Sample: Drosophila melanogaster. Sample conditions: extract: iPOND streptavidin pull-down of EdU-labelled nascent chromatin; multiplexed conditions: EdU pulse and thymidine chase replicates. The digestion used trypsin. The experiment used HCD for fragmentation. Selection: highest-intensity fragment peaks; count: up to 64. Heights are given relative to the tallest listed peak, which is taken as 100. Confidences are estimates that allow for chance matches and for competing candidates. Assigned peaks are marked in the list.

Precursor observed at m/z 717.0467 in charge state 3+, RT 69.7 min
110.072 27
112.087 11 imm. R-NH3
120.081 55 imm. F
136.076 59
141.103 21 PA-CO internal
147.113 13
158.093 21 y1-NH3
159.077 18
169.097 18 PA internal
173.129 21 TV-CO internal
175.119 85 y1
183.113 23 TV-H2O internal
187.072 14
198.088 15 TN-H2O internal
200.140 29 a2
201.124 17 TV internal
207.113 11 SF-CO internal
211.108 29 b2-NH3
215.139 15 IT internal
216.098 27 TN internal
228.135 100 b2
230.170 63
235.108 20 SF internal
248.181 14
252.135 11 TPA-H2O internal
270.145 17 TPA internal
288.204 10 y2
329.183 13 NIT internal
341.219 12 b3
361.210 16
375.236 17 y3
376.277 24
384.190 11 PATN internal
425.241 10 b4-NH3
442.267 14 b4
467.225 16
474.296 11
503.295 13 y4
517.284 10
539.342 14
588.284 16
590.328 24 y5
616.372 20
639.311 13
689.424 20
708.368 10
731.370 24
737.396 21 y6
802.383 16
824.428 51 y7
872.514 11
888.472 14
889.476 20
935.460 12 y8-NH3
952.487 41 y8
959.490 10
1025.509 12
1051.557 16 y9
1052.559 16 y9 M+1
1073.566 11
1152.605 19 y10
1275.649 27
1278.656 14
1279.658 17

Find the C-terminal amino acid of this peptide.
Residue: arginine (R).

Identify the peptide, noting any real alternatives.
* LNITPATNTATVQSFSQSLR, firm